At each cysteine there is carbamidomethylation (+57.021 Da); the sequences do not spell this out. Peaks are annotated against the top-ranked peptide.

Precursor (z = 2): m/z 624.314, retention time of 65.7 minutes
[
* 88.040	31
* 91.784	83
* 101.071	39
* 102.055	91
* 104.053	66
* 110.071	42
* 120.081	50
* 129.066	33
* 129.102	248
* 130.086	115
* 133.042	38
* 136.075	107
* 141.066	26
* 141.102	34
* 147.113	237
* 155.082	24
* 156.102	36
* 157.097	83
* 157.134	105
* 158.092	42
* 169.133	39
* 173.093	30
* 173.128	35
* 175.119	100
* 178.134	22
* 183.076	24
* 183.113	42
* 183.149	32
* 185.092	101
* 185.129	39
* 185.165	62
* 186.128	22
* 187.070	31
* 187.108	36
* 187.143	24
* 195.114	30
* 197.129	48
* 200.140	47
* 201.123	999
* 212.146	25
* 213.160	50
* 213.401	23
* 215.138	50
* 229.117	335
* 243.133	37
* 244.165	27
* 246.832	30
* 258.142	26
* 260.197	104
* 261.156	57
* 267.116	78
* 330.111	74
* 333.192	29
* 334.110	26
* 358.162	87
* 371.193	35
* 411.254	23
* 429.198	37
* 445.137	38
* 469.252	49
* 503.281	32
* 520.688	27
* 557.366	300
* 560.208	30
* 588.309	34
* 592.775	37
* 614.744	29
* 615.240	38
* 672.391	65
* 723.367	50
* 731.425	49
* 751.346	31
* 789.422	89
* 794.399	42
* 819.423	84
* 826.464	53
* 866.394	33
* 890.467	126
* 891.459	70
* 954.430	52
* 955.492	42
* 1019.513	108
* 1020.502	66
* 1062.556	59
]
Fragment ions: y1+ = 147.113; y2+ = 260.197; y5+ = 557.366; y6+ = 672.391; y7+ = 819.423; y8+ = 890.467; y9+ = 1019.513; b2+ = 229.117; b3+ = 358.162; b4+ = 429.198; y1-H2O+ = 129.102; y1-NH3+ = 130.086; y8-CH4SO+ = 826.464; a1+ = 88.040; a2+ = 201.123; int(PS-CO) = 157.097; int(PS) = 185.092; int(IE-CO) = 215.138; int(IE) = 243.133; imm E = 102.055; imm M = 104.053
Proposed peptide: DIEAM[+15.9949]DPSILK - 99%
Modified residues: oxidation on M5
Backbone bonds with an ion: 7 of 10
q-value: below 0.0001
From protein: Vesicle-fusing ATPase (Nsf, P46460)
Species: Mus musculus
Residues the ladder does not order: D1-I2, P7-I9

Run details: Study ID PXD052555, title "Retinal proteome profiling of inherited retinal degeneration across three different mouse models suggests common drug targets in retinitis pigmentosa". Species of origin: Mus musculus. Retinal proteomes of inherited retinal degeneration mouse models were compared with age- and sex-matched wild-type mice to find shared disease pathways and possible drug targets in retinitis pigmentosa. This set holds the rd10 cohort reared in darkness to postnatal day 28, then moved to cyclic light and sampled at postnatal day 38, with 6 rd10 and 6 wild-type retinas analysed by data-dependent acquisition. Sample conditions: material: retina; genotype: wild type; health: healthy; time: postnatal day 38; setting: dark rearing to postnatal day 28, then cyclic light rearing for 9 days; sex: female. For digestion, trypsin was used. Acquisition: HCD on Q Exactive.